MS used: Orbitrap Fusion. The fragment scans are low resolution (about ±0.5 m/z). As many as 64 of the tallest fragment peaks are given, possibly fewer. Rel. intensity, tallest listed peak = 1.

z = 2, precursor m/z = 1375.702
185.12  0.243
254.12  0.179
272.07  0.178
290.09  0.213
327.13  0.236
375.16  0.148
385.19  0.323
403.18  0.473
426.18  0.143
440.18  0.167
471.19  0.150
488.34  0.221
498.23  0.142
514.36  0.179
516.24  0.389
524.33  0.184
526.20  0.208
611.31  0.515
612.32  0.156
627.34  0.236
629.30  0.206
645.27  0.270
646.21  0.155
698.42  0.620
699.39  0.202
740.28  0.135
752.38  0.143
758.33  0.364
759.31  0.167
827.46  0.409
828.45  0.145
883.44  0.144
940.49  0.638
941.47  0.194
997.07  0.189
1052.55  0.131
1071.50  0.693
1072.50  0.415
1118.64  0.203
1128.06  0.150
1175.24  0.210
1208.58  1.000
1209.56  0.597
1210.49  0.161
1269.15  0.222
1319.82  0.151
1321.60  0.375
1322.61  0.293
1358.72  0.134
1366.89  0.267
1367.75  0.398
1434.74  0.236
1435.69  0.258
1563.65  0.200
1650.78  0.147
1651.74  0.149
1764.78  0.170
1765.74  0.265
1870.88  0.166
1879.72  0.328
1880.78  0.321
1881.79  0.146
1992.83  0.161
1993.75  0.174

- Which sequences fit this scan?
  ITGMLLEIDNSELLHMLESPESLR[Label:13C(6)15N(4)]
Confidence: near certain
Next best: none

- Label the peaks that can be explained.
  185.12: y1+, 385.19: y3+, 514.36: y4+, 611.31: y5+, 698.42: y6+, 827.46: y7+, 940.49: y8+, 1071.50: y9+, 1208.58: y10+, 1321.60: y11+, 1434.74: y12+, 1563.65: y13+, 1650.78: y14+, 1764.78: y15+, 883.44: y15++, 1879.72: y16+, 1992.83: y17+, 997.07: y17++, 272.07: b3+, 403.18: b4+, 516.24: b5+, 629.30: b6+, 758.33: b7+, 1052.55: y18-H2O++, 254.12: b3-H2O+, 498.23: b5-H2O+, 740.28: b7-H2O+, 375.16: a4+, 488.34: a5+, 1366.89: precursor-H2O++, 612.32: y5+ M+1, 699.39: y6+ M+1, 759.31: b7+ M+1, 828.45: y7+ M+1, 941.47: y8+ M+1, 1072.50: y9+ M+1, 1209.56: y10+ M+1, 1322.61: y11+ M+1, 1435.69: y12+ M+1, 1651.74: y14+ M+1, 1880.78: y16+ M+1, 1993.75: y17+ M+1

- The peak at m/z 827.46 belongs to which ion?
  The ion y7+ accounts for m/z 827.46: the last 7 residues (ESPESLR), charge 1+.

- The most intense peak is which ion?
  The m/z 1208.58 peak is y10+, meaning the last 10 residues (HMLESPESLR), charge 1+.

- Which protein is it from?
  Polyadenylate-binding protein 1 (PABPC1, P11940), residues 581 to 604 (shared; other genes: 1).

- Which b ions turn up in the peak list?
  b3, b4, b5, b6 and b7.